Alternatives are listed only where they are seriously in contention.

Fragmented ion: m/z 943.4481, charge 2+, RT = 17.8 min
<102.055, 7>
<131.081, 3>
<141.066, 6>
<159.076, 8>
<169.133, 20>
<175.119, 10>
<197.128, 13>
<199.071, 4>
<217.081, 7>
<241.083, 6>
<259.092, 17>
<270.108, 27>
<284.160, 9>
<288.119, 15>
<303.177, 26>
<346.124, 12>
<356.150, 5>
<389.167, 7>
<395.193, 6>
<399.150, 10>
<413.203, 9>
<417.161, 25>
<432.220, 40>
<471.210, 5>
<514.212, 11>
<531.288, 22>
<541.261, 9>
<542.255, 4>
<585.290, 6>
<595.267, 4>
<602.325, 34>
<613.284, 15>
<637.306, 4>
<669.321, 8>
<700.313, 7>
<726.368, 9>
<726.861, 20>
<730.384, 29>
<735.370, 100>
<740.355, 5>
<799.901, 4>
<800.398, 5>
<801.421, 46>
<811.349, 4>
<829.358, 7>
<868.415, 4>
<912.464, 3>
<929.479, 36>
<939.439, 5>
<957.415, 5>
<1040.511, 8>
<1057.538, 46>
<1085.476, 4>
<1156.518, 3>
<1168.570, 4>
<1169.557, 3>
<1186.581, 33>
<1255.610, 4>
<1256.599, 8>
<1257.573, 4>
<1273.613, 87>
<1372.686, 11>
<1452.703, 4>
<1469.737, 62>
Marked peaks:
| m/z | ion |
|---|---|
| 175.119 | y1 +R |
| 303.177 | y3 +GA |
| 432.220 | y4 +E |
| 531.288 | y5 +V |
| 602.325 | y6 +A |
| 730.384 | y7 +Q |
| 801.421 | y8 +A |
| 929.479 | y9 +Q |
| 1057.538 | y10 +Q |
| 1186.581 | y11 +E |
| 1273.613 | y12 +S |
| 637.306 | y12^2 |
| 1372.686 | y13 +V |
| 1469.737 | y14 +P |
| 735.370 | y14^2 |
| 159.076 | b2 +AS |
| 288.119 | b3 +E |
| 417.161 | b4 +E |
| 514.212 | b5 +P |
| 613.284 | b6 +V |
| 700.313 | b7 +S |
| 829.358 | b8 +E |
| 957.415 | b9 +Q |
| 1085.476 | b10 +Q |
| 1156.518 | b11 +A |
| 1040.511 | y10-NH3 |
| 1168.570 | y11-H2O |
| 1169.557 | y11-NH3 |
| 1255.610 | y12-H2O |
| 1452.703 | y14-NH3 |
| 726.368 | y14-H2O^2 |
| 726.861 | y14-NH3^2 |
| 141.066 | b2-H2O |
| 270.108 | b3-H2O |
| 399.150 | b4-H2O |
| 595.267 | b6-H2O |
| 811.349 | b8-H2O |
| 131.081 | a2 |
| 389.167 | a4 |
| 585.290 | a6 |
| 169.133 | PV-CO internal |
| 197.128 | PV internal |
| 199.071 | SE-H2O internal |
| 217.081 | SE internal |
| 241.083 | EE-H2O internal |
| 259.092 | EE internal |
| 284.160 | PVS internal |
| 346.124 | SEE internal |
| 413.203 | EPVS internal |
| 541.261 | PVSEQ internal |
| 669.321 | PVSEQQ internal |
| 102.055 | immonium E |
Possible sequences:
1. ASEEPVSEQQAQAVEGAR	very high
PTMs: none
Formula: C76H124N24O32
Theoretical neutral mass: 1884.8813 Da
Precursor mass error: +0.2 ppm
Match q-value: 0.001
Protein match: Glycoside hydrolase family 31 (Amuc_1008, B2UQU9)
Location: 31-48
Organism: Akkermansia muciniphila
Specificity: one end was not made by the enzyme
Residues the ladder does not order: A1-S2, G16-A17

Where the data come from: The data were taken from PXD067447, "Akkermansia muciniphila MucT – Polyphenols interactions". The sample derives from Akkermansia muciniphila ATCC BAA-835. The proteins had been digested by trypsin. Acquisition details: instrument Orbitrap Exploris 480, fragmentation HCD.